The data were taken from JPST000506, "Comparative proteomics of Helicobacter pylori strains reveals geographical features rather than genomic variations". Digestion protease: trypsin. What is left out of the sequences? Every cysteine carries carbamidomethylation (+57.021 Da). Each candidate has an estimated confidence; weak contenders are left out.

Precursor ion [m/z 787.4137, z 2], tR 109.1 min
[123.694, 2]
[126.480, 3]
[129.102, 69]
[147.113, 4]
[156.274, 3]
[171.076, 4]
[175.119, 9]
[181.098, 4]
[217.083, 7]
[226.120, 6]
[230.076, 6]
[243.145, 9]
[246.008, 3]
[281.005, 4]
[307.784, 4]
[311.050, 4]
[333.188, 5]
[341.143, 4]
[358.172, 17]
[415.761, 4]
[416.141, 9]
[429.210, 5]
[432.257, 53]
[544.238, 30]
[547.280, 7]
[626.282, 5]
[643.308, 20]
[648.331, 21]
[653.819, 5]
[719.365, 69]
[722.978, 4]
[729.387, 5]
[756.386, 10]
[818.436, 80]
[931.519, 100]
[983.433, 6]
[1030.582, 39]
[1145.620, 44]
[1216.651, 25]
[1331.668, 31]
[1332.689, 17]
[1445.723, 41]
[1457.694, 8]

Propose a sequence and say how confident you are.
1. KNDADVLVATDVASR: confident, 99%

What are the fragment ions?
175.119 -> y1+, 217.083 -> internal TD, 226.120 -> b2-NH3+, 230.076 -> internal ND, 243.145 -> b2+, 333.188 -> y3+, 341.143 -> b3-NH3+, 358.172 -> b3+, 416.141 -> internal NDAD, 429.210 -> b4+, 432.257 -> y4+, 544.238 -> b5+, 547.280 -> y5+, 626.282 -> b6-NH3+, 643.308 -> b6+, 648.331 -> y6+, 719.365 -> y7+, 756.386 -> b7+, 818.436 -> y8+, 931.519 -> y9+, 1030.582 -> y10+, 1145.620 -> y11+, 1216.651 -> y12+, 1331.668 -> y13+, 1445.723 -> y14+